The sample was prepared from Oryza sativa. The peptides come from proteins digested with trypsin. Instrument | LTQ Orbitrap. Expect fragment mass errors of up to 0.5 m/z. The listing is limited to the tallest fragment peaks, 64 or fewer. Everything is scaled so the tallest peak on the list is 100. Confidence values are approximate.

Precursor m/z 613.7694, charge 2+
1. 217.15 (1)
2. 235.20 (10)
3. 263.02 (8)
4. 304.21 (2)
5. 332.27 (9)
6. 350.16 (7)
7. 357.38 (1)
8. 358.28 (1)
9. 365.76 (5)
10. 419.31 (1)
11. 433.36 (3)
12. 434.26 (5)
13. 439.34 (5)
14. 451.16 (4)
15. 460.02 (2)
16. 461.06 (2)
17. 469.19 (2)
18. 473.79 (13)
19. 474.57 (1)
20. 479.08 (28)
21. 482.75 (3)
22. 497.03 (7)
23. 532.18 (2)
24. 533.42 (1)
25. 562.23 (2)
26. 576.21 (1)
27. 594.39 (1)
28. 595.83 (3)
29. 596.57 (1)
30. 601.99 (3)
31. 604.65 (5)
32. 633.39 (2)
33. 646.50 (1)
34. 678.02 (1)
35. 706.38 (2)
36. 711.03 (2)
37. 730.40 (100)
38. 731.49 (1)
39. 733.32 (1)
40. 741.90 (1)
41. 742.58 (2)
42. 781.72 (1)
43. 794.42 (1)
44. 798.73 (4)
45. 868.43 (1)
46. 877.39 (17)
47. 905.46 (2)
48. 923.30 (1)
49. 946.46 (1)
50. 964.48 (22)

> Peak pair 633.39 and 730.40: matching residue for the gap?
The two peaks differ by 97.01; this matches proline (P), residue mass 97.05.

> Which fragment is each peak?
304.21  y2 +ER
433.36  y3 +E
633.39  y5 +AE
730.40  y6 +P
365.76  y6^2+
877.39  y7 +F
439.34  y7^2+
964.48  y8 +S
482.75  y8^2+
263.02  b2 +DF
350.16  b3 +S
473.79  y8-H2O^2+
332.27  b3-H2O
479.08  b4-H2O
235.20  a2
731.49  y6 13C

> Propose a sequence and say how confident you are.
#1 DFSFPAEEER (confidence 99%)

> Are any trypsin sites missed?
None were missed.

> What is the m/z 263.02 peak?
The peak at m/z 263.02 is the ion b2, which here means the first 2 residues (DF), charge 1+.

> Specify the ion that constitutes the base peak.
m/z 730.40 is labelled y6, which refers to the last 6 residues (PAEEER), charge 1+.

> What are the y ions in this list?
y2, y3, y5, y6, y7 and y8.